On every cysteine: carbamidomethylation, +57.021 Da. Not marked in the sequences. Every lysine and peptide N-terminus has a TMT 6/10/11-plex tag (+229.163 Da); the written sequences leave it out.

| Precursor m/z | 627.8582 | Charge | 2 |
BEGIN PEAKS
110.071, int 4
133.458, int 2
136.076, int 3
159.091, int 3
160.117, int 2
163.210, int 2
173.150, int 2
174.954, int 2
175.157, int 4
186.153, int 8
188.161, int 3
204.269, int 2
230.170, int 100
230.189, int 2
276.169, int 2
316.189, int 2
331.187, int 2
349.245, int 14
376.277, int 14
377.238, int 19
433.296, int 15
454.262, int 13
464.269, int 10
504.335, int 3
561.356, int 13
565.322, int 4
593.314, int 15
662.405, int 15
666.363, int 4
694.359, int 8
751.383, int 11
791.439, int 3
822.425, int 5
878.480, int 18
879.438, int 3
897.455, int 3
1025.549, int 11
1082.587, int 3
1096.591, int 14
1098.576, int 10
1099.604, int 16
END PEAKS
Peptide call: FSETGAGK
Estimated probability: 99%
PTMs: only the fixed ones
Calculated monoisotopic mass: 1253.7021 Da
Precursor error: -0.2 ppm
Matched intensity: 71%
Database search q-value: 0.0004
Cleavage: one end was not made by the enzyme
Assigned peaks: [(230.170, "intact tag"), (349.245, "a1"), (376.277, "y1"), (377.238, "b1"), (433.296, "y2"), (464.269, "b2"), (504.335, "y3"), (561.356, "y4"), (565.322, "a3"), (593.314, "b3"), (662.405, "y5"), (666.363, "a4"), (694.359, "b4"), (751.383, "b5"), (791.439, "y6"), (822.425, "b6"), (878.480, "y7"), (879.438, "b7")]

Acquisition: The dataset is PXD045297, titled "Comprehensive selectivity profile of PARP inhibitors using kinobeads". The origin of the sample is Homo sapiens. Sample conditions: material: lysate mix of HEK293, K-562, HepG2 cells and placenta; method: kinobeads pull-down, TMT labelled. The protein sample was treated with trypsin for digestion.